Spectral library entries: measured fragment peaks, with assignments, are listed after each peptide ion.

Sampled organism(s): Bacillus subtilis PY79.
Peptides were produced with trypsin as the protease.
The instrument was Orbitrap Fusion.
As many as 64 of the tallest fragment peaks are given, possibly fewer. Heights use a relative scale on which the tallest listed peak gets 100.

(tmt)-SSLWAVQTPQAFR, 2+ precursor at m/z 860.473
115.087|1%
120.081|1% <Imm-F>
174.131|1%
175.120|8% <y1>
176.160|2%
188.160|4%
191.049|4%
200.140|2%
202.176|6%
203.183|2%
220.186|7%
226.119|5%
230.171|15% <tag ion>
248.182|100%
258.125|1%
259.269|80%
260.218|2%
264.177|11%
288.066|4%
297.157|3% <internal PQA>
305.092|3%
305.162|2% <y2-NH3>
317.176|1%
317.204|4% <b1>
322.189|2% <y2>
343.254|1%
356.129|6%
373.157|2%
376.199|2% <y3-NH3>
376.241|3% <a2>
393.226|2% <y3>
404.236|12% <b2>
418.176|1%
444.225|1% <internal PQAF>
456.341|2%
489.327|7% <a3>
499.310|1% <b3-H2O>
517.322|12% <b3>
577.409|4%
584.285|1%
601.313|4% <y5-NH3>
618.340|5% <y5>
675.407|5% <a4>
703.402|11% <b4>
719.386|2% <y6>
746.446|1% <a5>
774.440|19% <b5>
838.463|2%
847.449|4% <y7>
873.509|8% <b6>
890.532|1%
946.516|4% <y8>
1001.568|5% <b7>
1017.555|12% <y9>
1102.619|2% <b8>
1159.615|2%
1203.635|12% <y10>
1310.781|1%
1316.718|2% <y11>
1403.753|4% <y12>
1490.779|2%
1517.792|4%
1544.802|2%
1561.820|18%
Reliability: 0.99

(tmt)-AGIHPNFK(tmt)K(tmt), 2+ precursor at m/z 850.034
104.070|2%
109.387|2%
110.909|2%
111.007|2%
114.077|2%
141.651|3%
147.631|2%
149.370|2%
150.000|2%
150.080|7%
150.098|14%
150.121|14%
150.139|6%
158.137|3%
165.629|2%
166.654|2%
176.160|4%
178.234|19%
188.160|3%
195.528|3%
215.604|3%
230.171|25% <tag ion>
248.182|4%
259.268|100%
259.943|4%
296.154|3%
301.208|6% <b1>
317.259|4%
321.861|3%
358.230|17% <b2>
360.761|4%
376.276|4% <y1>
443.319|19% <a3>
471.314|18% <b3>
503.639|4%
546.355|6% <y5^2+>
580.378|14% <a4>
608.373|16% <b4>
614.885|5% <y6^2+>
724.591|5%
734.442|5%
880.606|8% <y3>
933.568|16%
1091.701|39% <y5>
1228.760|8% <y6>
1540.928|15%
Reliability: 0.99